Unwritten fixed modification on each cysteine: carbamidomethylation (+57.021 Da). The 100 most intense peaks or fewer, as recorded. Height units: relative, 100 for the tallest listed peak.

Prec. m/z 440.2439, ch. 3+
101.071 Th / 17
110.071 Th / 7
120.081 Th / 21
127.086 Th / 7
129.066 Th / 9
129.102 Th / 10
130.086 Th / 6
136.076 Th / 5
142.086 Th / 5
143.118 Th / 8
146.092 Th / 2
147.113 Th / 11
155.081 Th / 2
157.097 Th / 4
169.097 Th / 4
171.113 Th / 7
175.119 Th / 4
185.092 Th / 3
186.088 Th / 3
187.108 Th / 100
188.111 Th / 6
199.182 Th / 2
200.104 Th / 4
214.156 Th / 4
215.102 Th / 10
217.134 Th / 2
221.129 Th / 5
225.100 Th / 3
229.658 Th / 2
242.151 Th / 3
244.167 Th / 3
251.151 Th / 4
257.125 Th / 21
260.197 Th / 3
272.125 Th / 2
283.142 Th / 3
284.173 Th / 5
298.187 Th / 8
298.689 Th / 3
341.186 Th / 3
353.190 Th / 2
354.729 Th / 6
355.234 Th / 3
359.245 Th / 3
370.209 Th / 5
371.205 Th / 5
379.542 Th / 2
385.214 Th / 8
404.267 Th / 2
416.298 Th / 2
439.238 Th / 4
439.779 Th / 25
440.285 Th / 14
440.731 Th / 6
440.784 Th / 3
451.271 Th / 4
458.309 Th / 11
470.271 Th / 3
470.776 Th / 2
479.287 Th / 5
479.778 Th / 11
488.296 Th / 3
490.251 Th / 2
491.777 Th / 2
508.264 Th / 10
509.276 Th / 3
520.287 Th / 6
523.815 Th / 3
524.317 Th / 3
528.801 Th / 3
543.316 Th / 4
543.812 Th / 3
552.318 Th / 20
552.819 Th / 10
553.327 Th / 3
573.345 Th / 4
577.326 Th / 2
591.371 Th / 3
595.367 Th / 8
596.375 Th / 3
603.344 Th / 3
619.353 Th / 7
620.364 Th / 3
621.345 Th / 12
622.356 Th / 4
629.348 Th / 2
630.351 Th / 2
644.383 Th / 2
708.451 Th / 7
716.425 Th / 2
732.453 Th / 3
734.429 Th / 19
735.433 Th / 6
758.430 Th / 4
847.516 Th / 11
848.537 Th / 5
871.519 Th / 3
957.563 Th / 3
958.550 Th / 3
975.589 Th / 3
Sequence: DVGAQILLHSHK picked at isotope +1
Conf.: 90%
Protein: Cytosolic non-specific dipeptidase (CNDP2, Q96KP4)
Taxon: Homo sapiens
Neutral mass: 1317.710 Da (M+1 peak)
Residues the ladder does not order: D1-V2
Fragment matches: 101.07 = imm. Q, 110.07 = imm. H, 129.07 = GA internal, 129.10 = y1-H2O, 130.09 = y1-NH3, 147.11 = y1, 157.10 = VG internal, 187.11 = a2, 188.11 = a2 iso1, 200.10 = AQ internal, 214.16 = QI-CO internal, 215.10 = b2, 225.10 = HS internal, 242.15 = QI internal, 251.15 = LH internal, 257.13 = GAQ internal, 272.13 = b3, 284.17 = y2, 353.19 = y3-H2O, 355.23 = QIL internal, 370.21 = GAQI internal, 371.21 = y3, 479.29 = y8-H2O 2+, 479.78 = y8-NH3 2+, 488.30 = y8 2+, 490.25 = y4-H2O, 508.26 = y4, 509.28 = b10-NH3 2+, 523.82 = y9 2+, 524.32 = y9 2+ iso1, 543.32 = y10-H2O 2+, 552.32 = y10 2+, 552.82 = y10 2+ iso1, 603.34 = y5-H2O, 621.35 = y5, 716.43 = y6-H2O, 734.43 = y6, 735.43 = y6 iso1, 847.52 = y7, 957.56 = y8-H2O, 958.55 = y8-NH3, 975.59 = y8

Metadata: Sample: Homo sapiens. The enzyme used for digestion was trypsin. Fragmentation = HCD.